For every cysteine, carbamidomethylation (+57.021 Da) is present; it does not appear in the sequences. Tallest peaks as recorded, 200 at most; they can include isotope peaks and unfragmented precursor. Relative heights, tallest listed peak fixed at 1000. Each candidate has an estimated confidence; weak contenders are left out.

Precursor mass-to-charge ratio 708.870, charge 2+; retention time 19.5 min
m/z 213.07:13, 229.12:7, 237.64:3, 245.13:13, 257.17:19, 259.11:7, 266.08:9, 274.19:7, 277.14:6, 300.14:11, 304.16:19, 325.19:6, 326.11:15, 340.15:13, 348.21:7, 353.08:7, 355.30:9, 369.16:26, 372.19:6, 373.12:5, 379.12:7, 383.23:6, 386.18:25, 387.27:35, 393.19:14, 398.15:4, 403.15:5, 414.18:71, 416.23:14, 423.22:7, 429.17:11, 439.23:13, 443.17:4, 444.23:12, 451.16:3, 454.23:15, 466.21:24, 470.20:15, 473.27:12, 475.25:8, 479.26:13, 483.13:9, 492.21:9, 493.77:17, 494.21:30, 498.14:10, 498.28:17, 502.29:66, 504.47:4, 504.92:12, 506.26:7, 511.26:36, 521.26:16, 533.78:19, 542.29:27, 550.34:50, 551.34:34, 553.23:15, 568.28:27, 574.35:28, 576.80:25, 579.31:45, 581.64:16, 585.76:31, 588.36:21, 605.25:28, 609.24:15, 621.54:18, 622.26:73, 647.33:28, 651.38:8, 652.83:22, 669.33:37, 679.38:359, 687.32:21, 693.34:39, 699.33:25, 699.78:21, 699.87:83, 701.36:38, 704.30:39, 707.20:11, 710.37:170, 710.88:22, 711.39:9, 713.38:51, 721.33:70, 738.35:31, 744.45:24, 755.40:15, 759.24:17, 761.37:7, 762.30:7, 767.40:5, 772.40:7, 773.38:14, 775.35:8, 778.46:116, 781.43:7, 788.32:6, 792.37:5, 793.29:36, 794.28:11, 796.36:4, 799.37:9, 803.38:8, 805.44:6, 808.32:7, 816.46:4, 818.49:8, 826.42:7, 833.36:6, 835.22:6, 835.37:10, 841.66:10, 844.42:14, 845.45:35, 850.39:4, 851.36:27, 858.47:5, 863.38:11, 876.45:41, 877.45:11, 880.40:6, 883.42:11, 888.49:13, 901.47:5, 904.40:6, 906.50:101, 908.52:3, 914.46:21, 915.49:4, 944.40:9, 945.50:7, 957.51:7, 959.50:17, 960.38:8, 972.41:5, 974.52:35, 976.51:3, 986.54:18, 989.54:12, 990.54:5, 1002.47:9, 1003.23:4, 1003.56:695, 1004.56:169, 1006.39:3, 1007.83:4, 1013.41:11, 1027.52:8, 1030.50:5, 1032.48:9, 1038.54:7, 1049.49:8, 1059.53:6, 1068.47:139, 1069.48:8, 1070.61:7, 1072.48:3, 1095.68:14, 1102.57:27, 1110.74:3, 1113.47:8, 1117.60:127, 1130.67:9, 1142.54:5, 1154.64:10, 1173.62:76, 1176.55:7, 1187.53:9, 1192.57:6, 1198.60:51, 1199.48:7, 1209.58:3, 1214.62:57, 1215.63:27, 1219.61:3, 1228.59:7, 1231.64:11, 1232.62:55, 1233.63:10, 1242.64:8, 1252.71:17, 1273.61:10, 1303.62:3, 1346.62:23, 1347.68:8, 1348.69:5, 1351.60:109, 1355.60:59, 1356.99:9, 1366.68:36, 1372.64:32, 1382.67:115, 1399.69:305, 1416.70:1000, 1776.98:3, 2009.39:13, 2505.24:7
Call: ANNNPQVEYIVR (99%)
Bonds covered: 9 of 11 | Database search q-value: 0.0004 | Measured neutral mass: 1415.725 Da
Annotated peaks: 274.19 is y2, 300.14 is b3, 325.19 is int(PQV), 386.18 is a4, 387.27 is y3, 414.18 is b4, 439.23 is int(NPQV), 454.23 is int(PQVE), 493.77 is y8-17^2, 502.29 is y8^2, 550.34 is y4, 551.34 is y4+i, 622.26 is b6-17, 679.38 is y5, 699.87 is precursor-18^2, 721.33 is b7-17, 738.35 is b7, 778.46 is y6, 888.49 is y7-18, 906.50 is y7, 986.54 is y8-17, 1003.56 is y8, 1004.56 is y8+i, 1117.60 is y9, 1214.62 is y10-17, 1215.63 is y10-17+i, 1231.64 is y10

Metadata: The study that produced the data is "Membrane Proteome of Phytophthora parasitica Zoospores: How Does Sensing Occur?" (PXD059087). organism=Phytophthora nicotianae. Protease: trypsin. Note that the instrument was timsTOF Pro.